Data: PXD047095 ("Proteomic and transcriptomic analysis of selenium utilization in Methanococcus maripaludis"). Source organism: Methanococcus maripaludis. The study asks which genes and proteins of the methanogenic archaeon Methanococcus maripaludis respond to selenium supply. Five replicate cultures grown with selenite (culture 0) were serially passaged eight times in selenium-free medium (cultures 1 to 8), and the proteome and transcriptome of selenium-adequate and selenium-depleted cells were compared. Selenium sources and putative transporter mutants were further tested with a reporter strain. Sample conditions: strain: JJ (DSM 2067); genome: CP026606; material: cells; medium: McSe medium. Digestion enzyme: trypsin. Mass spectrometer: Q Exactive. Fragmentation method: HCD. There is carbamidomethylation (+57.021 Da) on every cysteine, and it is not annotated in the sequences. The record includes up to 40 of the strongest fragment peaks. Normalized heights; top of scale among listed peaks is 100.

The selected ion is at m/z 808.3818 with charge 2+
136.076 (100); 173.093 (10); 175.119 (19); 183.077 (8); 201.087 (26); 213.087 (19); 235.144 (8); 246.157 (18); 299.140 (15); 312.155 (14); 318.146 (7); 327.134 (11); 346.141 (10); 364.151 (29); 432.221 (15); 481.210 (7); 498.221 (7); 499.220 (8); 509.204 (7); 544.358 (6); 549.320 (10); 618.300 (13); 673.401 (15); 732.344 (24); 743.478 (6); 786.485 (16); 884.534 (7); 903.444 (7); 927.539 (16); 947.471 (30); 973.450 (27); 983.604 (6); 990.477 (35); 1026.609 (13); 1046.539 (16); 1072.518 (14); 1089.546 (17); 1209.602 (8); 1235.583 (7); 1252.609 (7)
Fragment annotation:
m/z 175.119: y1 +R
m/z 246.157: y2 +A
m/z 432.221: y4 +GE
m/z 618.300: y5 +W
m/z 732.344: y6 +N
m/z 903.444: y7 +K[+43.0058]
m/z 990.477: y8 +S
m/z 1089.546: y9 +V
m/z 1252.609: y10 +Y
m/z 201.087: b2 +EA
m/z 364.151: b3 +Y
m/z 973.450: y8-17
m/z 1072.518: y9-17
m/z 1235.583: y10-17
m/z 183.077: b2-18
m/z 346.141: b3-18
m/z 509.204: b4-18
m/z 173.093: a2
m/z 299.140: YY-28 internal
m/z 327.134: YY internal
m/z 136.076: Imm-Y
Possible sequences: {"EAYYVSK[+43.0058]NWGEAR": "90%"}
Mods: carbamylation on K7; Formula: C72H102N20O23; Theoretical neutral mass: 1614.7427 Da; Bonds covered: 10 of 12; Protein match: Type 2 DNA topoisomerase 6 subunit A (top6A, A0A2L1CC42); Protein's organism: Methanococcus maripaludis